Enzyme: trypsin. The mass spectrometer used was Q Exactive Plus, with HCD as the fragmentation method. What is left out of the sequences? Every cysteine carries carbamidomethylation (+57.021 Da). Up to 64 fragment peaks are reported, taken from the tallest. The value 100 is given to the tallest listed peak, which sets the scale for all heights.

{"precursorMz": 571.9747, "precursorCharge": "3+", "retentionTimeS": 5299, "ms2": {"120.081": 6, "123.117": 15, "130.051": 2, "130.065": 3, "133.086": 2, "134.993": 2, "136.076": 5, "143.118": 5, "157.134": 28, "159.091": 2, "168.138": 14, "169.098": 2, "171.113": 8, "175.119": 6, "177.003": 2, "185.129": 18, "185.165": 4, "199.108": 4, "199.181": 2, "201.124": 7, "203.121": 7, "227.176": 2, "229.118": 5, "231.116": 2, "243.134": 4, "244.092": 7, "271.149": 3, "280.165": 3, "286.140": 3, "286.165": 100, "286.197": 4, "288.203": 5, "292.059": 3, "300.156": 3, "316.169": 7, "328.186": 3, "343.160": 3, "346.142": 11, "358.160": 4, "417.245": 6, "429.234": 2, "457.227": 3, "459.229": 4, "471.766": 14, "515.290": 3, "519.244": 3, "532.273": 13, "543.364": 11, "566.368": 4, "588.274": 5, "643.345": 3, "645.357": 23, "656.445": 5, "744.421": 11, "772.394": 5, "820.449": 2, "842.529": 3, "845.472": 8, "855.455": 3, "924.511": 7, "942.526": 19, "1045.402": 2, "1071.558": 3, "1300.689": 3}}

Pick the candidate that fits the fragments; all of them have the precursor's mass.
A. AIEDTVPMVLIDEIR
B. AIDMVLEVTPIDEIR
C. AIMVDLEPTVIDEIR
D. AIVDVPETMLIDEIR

AIMVDLEPTVIDEIR, option C. Matched b and y ions per candidate: 6 for A, 12 for B, 14 for C and 6 for D.

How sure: firm
Fragment assignments:
157.13: a2
175.12: y1
185.13: b2
288.20: y2
316.17: b3
328.19: internal VDL
346.14: internal MVD
358.16: internal DLE
417.25: y3
429.23: internal TVID
457.23: internal VDLE
459.23: internal IMVD
471.77: y8 2+
532.27: y4
643.35: b6
645.36: y5
744.42: y6
772.39: b7
845.47: y7
924.51: y8-H2O
942.53: y8
1071.56: y9